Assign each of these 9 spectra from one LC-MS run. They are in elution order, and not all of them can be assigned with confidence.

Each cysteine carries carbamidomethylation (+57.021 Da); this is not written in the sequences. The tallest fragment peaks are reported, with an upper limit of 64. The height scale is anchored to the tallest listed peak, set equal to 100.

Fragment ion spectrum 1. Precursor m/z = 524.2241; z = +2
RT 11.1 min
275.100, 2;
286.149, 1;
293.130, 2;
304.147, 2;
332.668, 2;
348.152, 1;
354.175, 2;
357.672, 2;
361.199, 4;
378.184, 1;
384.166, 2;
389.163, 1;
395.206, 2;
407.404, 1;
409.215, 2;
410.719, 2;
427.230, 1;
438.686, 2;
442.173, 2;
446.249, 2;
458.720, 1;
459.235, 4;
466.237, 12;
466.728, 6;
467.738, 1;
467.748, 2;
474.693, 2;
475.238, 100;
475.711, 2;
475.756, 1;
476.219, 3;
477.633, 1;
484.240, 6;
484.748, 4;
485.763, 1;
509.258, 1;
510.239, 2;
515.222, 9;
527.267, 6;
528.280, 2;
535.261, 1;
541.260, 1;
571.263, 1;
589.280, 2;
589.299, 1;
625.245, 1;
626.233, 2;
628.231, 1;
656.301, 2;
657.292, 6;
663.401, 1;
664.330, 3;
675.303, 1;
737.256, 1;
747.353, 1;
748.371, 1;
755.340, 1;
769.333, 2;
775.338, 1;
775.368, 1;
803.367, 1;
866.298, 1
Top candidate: no confident match
Observed mass: 1046.434 Da

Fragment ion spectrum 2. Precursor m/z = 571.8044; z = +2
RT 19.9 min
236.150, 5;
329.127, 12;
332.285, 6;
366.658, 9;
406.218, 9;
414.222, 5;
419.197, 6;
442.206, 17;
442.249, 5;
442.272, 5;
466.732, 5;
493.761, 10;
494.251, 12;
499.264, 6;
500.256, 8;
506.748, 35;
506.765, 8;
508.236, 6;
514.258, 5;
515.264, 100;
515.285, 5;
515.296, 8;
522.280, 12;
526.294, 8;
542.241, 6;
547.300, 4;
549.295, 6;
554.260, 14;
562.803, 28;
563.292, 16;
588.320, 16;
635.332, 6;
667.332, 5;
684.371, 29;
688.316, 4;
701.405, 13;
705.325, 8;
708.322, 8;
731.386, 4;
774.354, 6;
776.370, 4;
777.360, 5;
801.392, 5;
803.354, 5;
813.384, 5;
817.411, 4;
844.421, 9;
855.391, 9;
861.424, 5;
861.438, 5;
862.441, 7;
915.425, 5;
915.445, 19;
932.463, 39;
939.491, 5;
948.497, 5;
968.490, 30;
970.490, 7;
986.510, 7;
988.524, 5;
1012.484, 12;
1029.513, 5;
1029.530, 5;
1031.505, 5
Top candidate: IPACIAGERR
Reliability: 0.95
PTMs: only the fixed ones; Calculated monoisotopic mass: 1141.6026 Da; Observed mass: 1141.594 Da
Peak identities: 588.320 = y5, 701.405 = y6, 861.438 = y7, 932.463 = y8, 466.732 = y8++, 1029.530 = y9, 515.264 = y9++, 442.206 = b4, 968.490 = b9, 442.249 = y3-H2O, 499.264 = y4-H2O, 500.256 = y4-NH3, 684.371 = y6-NH3, 844.421 = y7-NH3, 915.445 = y8-NH3, 1012.484 = y9-NH3, 506.748 = y9-NH3++, 562.803 = prec-H2O++, 563.292 = prec-NH3++, 329.127 = internal PAC

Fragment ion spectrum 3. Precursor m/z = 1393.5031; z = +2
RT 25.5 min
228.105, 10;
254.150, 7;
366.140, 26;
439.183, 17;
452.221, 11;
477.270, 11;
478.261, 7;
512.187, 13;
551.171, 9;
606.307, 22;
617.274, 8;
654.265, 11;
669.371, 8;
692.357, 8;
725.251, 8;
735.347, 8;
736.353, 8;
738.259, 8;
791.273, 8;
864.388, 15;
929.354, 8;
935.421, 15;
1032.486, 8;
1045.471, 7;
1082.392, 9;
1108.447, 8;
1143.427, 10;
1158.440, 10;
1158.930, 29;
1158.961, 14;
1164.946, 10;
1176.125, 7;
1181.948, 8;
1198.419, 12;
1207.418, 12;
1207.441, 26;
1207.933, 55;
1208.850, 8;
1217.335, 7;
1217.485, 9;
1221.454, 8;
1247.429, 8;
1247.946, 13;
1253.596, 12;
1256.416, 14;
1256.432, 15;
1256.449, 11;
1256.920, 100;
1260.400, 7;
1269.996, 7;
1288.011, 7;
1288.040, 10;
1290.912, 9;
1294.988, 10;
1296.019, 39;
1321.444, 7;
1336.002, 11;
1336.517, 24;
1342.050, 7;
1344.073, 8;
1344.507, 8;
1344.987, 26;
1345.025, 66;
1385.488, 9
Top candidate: none found
Observed mass: 2784.992 Da

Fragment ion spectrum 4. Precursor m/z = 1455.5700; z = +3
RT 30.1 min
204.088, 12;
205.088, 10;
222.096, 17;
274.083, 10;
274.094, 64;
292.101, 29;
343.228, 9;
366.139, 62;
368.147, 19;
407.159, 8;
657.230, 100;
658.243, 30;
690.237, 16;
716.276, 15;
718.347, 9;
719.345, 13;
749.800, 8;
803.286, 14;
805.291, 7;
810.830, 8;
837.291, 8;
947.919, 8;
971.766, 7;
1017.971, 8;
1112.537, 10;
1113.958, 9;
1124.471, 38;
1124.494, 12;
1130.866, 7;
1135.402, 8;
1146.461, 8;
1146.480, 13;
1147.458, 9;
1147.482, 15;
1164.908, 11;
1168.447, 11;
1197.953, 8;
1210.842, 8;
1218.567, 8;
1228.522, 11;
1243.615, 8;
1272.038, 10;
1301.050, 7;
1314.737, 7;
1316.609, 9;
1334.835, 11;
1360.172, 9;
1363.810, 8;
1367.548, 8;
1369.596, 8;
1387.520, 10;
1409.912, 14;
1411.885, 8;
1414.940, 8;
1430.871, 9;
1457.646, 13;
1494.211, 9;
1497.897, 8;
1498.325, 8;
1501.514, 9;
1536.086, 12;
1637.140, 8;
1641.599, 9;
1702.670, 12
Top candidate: no reliable match
Observed mass: 4363.688 Da

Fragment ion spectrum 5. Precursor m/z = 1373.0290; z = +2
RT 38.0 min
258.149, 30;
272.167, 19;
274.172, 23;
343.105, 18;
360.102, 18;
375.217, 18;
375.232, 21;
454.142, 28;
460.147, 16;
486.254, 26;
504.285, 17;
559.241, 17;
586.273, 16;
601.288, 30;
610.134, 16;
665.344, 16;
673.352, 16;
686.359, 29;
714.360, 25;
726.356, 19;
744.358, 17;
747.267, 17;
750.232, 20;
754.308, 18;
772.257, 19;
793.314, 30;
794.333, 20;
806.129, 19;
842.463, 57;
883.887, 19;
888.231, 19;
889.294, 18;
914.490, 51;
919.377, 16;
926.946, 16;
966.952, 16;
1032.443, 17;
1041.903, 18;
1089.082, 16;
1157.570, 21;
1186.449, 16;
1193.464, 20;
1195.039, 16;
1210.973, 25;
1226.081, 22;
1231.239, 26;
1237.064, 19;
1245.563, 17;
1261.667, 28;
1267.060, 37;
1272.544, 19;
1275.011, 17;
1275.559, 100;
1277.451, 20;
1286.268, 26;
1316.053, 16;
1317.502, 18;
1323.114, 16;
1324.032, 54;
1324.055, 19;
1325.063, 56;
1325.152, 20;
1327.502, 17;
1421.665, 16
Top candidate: unknown
Observed mass: 2744.043 Da

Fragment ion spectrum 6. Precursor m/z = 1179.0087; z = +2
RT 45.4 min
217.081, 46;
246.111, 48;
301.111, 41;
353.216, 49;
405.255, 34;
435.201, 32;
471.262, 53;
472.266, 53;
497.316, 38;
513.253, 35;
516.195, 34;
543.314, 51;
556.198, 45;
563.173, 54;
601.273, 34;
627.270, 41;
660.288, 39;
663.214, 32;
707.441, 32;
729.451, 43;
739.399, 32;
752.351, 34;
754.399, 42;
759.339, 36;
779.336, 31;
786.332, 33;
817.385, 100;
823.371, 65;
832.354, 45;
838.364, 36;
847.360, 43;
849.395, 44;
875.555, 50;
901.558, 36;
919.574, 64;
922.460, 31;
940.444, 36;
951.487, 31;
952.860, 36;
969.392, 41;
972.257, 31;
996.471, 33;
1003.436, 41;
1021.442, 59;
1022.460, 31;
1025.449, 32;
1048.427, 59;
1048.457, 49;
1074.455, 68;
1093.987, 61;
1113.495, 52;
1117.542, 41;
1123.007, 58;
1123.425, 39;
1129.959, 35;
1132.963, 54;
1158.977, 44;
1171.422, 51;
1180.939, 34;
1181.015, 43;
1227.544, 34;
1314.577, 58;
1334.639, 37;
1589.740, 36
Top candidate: no reliable match
Observed mass: 2356.003 Da

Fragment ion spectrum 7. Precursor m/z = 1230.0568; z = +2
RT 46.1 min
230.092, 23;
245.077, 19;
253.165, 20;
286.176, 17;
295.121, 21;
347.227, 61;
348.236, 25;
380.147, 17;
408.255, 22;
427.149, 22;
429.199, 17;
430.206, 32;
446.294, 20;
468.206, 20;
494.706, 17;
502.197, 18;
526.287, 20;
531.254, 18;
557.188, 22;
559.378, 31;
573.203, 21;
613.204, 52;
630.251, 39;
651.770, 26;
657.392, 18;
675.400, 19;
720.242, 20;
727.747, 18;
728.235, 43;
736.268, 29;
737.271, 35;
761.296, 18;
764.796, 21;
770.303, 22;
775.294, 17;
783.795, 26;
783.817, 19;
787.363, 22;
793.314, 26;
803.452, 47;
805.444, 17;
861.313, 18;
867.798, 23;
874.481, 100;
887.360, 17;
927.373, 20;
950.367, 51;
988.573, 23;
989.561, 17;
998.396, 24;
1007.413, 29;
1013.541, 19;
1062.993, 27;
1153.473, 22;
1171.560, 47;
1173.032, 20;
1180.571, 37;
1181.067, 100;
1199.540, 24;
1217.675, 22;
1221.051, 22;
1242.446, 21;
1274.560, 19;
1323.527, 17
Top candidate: unidentified
Observed mass: 2458.099 Da

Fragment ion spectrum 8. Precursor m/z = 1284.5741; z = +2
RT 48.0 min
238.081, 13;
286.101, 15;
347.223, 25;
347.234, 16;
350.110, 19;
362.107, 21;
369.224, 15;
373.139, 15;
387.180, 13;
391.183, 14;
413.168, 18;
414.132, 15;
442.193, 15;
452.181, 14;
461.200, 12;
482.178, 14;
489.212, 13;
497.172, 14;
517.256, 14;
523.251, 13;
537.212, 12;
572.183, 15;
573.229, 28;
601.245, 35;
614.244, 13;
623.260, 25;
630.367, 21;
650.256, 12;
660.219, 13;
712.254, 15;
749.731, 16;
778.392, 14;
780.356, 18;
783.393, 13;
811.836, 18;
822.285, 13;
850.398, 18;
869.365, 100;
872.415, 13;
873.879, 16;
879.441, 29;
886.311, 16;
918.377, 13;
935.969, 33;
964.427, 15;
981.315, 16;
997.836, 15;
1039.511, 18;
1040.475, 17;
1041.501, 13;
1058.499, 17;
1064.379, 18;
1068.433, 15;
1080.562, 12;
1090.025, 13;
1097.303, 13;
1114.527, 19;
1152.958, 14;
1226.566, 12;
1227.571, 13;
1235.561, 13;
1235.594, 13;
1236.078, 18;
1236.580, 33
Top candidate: GEADDLKS(ph)EGPYFSLTSTEQSVK
Reliability: 0.30
Close rivals: GEADDLKSEGPYFS(ph)LTSTEQSVK (0.20); GEADDLKSEGPY(ph)FSLTSTEQSVK (0.10)
Too few site-determining ions to place the modification firmly.
Observed mass: 2567.134 Da
Peak identities under the best match: 778.392 = y7, 879.441 = y8, 373.139 = b4, 601.245 = b6, 1064.379 = b10-H2O, 1152.958 = b21-H2O++, 1235.594 = prec-H3PO4++

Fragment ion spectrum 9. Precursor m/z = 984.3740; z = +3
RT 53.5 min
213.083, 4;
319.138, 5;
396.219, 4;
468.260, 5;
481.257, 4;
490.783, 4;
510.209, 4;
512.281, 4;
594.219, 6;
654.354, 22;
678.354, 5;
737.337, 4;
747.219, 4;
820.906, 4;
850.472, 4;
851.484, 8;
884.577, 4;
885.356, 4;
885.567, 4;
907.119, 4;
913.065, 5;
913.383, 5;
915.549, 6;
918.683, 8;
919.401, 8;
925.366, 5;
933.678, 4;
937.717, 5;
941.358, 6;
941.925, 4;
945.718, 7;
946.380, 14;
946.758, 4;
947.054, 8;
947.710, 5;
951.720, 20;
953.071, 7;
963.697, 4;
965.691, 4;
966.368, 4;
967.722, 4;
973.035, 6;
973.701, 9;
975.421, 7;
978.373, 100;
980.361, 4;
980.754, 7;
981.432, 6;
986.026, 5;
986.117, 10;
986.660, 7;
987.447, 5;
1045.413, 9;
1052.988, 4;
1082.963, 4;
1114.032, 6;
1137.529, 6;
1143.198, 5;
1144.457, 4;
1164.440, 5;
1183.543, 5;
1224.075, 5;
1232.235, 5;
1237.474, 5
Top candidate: unassigned
Observed mass: 2950.100 Da

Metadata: The sample was sourced from Homo sapiens. Proteins were proteolysed with trypsin. The spectra were recorded on autoflex.